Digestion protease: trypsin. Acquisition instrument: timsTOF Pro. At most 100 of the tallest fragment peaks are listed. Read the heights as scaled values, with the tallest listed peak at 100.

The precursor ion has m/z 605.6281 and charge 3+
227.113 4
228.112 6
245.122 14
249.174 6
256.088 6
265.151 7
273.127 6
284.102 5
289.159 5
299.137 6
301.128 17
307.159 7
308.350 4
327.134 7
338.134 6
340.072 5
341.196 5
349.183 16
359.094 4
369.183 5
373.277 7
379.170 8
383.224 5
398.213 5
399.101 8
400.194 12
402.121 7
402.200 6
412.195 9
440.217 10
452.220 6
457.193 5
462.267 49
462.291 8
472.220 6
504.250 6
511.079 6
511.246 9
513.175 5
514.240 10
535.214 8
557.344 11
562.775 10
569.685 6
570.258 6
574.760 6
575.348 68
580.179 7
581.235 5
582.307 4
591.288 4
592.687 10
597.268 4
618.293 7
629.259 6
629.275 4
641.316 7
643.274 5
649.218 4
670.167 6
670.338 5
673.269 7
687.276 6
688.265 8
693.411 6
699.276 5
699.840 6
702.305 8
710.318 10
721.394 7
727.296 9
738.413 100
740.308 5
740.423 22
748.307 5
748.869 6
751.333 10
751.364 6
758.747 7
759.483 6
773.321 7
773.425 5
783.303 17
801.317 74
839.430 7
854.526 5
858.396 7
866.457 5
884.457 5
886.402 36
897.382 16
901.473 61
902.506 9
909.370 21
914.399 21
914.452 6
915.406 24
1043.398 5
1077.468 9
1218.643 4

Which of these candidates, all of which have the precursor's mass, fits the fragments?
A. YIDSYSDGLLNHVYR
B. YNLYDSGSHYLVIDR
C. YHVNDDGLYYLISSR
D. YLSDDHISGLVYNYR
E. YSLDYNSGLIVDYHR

C, i.e. YHVNDDGLYYLISSR. Totals of matched b and y ions: 0 for A, 0 for B, 12 for C, 2 for D and 0 for E.

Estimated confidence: almost certain
Explained peaks: 245.12 is y2-NH3, 299.14 is int(YY-CO), 301.13 is b2, 327.13 is int(YY), 349.18 is y3, 400.19 is b3, 440.22 is int(LYY), 462.27 is y4, 514.24 is b4, 557.34 is y5-H2O, 575.35 is y5, 629.28 is b5, 699.84 is y12-NH3++, 721.39 is y6-NH3, 738.41 is y6, 748.87 is y13-H2O++, 773.32 is a7, 783.30 is b7-H2O, 801.32 is b7, 884.46 is y7-NH3, 886.40 is a8, 897.38 is b8-NH3, 901.47 is y7, 914.40 is b8, 915.41 is b8 iso1, 1077.47 is b9